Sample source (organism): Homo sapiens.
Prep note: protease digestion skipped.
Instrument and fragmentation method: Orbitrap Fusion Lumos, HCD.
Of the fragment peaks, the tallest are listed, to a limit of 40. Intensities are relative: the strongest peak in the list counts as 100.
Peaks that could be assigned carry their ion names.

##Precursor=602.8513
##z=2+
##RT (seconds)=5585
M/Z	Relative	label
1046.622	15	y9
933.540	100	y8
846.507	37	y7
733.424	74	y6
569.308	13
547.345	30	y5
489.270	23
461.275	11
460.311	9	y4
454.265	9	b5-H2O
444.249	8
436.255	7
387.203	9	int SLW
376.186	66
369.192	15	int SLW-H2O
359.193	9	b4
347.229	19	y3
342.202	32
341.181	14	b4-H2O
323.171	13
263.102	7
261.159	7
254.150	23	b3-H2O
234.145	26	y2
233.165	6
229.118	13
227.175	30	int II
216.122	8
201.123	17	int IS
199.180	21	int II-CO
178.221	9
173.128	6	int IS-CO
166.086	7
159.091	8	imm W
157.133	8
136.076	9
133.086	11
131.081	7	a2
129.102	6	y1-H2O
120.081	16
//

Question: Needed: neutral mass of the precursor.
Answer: 1203.688 Da. Working: subtract the proton mass 1.00728 from the m/z, then multiply by 2.

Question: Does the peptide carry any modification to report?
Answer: Nope.

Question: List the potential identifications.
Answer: GTISLWSIISK - firm, 99%

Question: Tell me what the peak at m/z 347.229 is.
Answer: m/z 347.229 is y3: the last 3 residues (ISK), charge 1+.

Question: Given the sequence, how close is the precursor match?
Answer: m/z (calc) = 602.8504; error = +1.4 ppm.

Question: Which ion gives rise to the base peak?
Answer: The signal at m/z 933.540 is annotated y8: the last 8 residues (SLWSIISK), charge 1+.

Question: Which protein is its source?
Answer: Vacuole membrane protein 1 (VMP1, Q96GC9), residues 176 to 186.